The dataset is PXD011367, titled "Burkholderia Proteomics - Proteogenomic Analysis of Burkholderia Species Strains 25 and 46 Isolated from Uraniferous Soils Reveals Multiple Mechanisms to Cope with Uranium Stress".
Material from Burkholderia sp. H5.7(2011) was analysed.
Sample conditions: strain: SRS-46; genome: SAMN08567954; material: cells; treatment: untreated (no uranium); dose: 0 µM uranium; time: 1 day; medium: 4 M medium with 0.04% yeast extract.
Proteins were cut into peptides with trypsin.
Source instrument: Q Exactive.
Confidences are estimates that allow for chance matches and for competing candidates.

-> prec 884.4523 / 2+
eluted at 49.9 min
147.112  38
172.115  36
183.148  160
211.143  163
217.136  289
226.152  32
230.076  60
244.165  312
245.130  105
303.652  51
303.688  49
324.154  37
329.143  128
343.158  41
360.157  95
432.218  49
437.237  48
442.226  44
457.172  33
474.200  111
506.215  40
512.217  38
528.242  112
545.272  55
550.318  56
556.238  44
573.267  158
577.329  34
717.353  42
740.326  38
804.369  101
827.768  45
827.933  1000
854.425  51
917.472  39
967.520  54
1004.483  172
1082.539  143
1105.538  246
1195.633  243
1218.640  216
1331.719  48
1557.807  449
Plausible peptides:
- MLDNVIDINYYAVPK (prob. 99%)
Mods: none
Elemental formula: C81H126N18O24S
Precursor error: -0.7 ppm
Share of listed intensity explained: 38%
Bonds covered: 10 of 14
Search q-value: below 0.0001
Neutral mass: 1766.890 Da
Stretches of unproven order: M1-L2, N9-Y10, Y11-V13
Identified fragments: 147.112 (y1) | 217.136 (a2) | 226.152 (y2-H2O) | 244.165 (y2) | 245.130 (b2) | 329.143 (internal-DNV) | 343.158 (internal-LDN) | 360.157 (b3) | 442.226 (internal-LDNV) | 457.172 (b4-NH3) | 474.200 (b4) | 545.272 (a5) | 556.238 (b5-NH3) | 573.267 (b5) | 577.329 (y5) | 854.425 (y7) | 967.520 (y8) | 1082.539 (y9) | 1195.633 (y10)
Likely interfering peptide: IPPEILTSLSGIDEAGR, 2+, precursor 884.48. Ions: 211.143 (b2) | 432.218 (y4) | 437.237 (b4) | 550.318 (b5) | 717.353 (y7) | 1105.538 (y11) | 1557.807 (y15)